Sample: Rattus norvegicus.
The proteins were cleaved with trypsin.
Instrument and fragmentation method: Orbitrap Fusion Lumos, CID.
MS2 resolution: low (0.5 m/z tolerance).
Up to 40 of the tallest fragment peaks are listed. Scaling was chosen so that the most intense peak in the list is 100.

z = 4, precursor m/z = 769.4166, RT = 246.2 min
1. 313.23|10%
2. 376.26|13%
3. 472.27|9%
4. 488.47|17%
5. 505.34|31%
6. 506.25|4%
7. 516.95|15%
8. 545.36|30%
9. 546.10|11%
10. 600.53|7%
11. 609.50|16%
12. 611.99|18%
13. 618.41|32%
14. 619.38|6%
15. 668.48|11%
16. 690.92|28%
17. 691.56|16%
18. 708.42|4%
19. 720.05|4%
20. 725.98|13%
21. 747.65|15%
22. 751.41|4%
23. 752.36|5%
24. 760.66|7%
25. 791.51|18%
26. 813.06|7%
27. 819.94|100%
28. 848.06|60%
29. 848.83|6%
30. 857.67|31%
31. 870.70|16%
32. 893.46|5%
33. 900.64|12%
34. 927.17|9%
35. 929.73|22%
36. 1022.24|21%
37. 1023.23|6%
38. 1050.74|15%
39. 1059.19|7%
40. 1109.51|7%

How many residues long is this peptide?
Residue count: 21.

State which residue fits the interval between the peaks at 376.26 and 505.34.
With a residue mass of 129.04, glutamate (E) matches the gap of 129.08.

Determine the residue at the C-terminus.
Lysine, symbol K.

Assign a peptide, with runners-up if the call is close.
1. (+229.16)-SGTTWMSEILDMIYQGGK(+229.16)LEK(+229.16) (confidence 0.99)

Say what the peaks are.
ion	m/z
y1+	376.26
y2+	505.34
y2+ 13C	506.25
y5++	516.95
y6++	545.36
y7++	609.50
b9++	611.99
y3+	618.41
y3+ 13C	619.38
b10++	668.48
y8++	690.92
b11++	725.98
y9++	747.65
b12++	791.51
y10++	813.06
b13++	848.06
y11++	870.70
b6+	893.46
y12++	927.17
b14++	929.73
b16++	1022.24
b17++	1050.74
b8+	1109.51